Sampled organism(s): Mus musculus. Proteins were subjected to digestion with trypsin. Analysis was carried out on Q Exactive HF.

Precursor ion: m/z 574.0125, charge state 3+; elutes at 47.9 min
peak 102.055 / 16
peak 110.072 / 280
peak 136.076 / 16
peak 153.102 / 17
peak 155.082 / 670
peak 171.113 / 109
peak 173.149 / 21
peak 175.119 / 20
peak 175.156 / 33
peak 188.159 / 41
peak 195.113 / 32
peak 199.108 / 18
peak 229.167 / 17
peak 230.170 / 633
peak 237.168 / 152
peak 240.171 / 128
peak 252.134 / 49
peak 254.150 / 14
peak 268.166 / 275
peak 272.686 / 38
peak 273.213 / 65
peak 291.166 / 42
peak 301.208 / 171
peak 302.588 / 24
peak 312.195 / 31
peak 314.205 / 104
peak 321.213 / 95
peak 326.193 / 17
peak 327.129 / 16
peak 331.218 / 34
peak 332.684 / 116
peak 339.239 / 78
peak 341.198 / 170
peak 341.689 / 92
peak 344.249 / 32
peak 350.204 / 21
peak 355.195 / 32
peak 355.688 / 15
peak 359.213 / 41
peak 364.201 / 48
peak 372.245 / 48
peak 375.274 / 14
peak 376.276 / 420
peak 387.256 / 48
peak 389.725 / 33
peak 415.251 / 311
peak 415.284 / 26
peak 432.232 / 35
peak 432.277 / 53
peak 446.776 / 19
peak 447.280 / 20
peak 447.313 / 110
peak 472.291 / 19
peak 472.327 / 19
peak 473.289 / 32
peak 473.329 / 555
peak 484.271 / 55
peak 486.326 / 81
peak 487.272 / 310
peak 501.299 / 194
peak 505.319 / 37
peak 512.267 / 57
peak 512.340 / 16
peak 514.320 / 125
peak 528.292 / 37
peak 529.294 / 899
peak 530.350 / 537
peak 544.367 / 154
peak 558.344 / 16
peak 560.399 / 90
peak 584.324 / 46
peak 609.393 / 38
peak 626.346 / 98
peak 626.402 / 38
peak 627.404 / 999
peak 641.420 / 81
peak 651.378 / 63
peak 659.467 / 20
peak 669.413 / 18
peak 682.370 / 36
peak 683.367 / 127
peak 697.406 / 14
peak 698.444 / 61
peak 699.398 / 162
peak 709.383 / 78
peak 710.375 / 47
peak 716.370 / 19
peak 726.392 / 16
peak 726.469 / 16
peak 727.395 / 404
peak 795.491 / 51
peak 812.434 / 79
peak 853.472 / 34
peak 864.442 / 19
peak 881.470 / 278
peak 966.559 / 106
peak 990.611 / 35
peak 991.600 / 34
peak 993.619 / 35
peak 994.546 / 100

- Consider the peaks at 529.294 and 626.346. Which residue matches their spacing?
  The distance between the peaks is 97.052, which fits the residue mass of proline (P), 97.053.

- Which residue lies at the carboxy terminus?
  Lysine (K)

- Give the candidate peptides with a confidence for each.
  [TMT6plex]-ANNPTPGLVPGPK[TMT6plex]
Confidence: 0.99
Not ruled out: none

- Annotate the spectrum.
  internal PG 155.08; internal GL 171.11; internal PT 199.11; cleaved tag 230.17; y2 2+ 237.17; internal PGP 252.13; internal VPG 254.15; internal PGL 268.17; a1 273.21; b1 301.21; y4 2+ 314.21; y1 376.28; a2 387.26; b2 415.25; y2 473.33; a3 501.30; b3-NH3 512.27; y3-H2O 512.34; b3 529.29; y3 530.35; y4-H2O 609.39; b4 626.35; y4 627.40; a5 699.40; b5-H2O 709.38; y5 726.47; b5 727.40; a7 853.47; b7-NH3 864.44; b7 881.47; a8 966.56; b8 994.55

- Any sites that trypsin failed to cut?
  Missed sites: 0.

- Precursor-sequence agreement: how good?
  Referenced to the computed m/z of 574.0101, the error is +4.2 ppm.